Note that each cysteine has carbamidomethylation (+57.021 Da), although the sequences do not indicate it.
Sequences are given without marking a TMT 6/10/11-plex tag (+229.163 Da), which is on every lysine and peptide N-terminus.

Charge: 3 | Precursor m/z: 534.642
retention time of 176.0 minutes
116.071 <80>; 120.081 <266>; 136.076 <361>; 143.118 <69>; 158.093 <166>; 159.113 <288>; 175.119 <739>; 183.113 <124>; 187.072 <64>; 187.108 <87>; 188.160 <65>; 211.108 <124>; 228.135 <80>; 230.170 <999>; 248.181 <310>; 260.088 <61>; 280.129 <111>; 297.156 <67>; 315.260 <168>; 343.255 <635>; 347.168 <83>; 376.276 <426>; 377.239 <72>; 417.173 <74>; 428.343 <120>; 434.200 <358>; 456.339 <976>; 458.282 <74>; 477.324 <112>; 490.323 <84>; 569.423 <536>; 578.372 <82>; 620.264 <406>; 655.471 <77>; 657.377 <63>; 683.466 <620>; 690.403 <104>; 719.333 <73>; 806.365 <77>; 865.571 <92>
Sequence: LILNISVGESGDR
Confidence in the match: 0.99
Could also be: nothing close
Modified residues: only the fixed ones
Annotation: 175.119 is y1 +R | 347.168 is y3 +GD | 434.200 is y4 +S | 620.264 is y6 +GE | 719.333 is y7 +V | 806.365 is y8 +S | 343.255 is b1 +L | 456.339 is b2 +I | 569.423 is b3 +L | 683.466 is b4 +N | 158.093 is y1-17 | 417.173 is y4-17 | 865.571 is b6-18 | 315.260 is a1 | 428.343 is a2 | 655.471 is a4 | 159.113 is int(SV-28) | 187.072 is int(GE) | 187.108 is int(SV) | 228.135 is int(LN) | 260.088 is int(SGD) | 230.170 is tag ion

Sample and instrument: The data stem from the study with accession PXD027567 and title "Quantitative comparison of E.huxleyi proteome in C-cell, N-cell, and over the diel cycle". Sample origin: Emiliania huxleyi. Quantitative TMT proteomics of whole-cell Emiliania huxleyi proteome over a 24 hour light/dark cycle, and comparing calcifying C-cells with non-calcifying N-cells. The design samples time points across the diel cycle. Digested with trypsin. MS2 spectra: HCD, acquired on Q Exactive HF.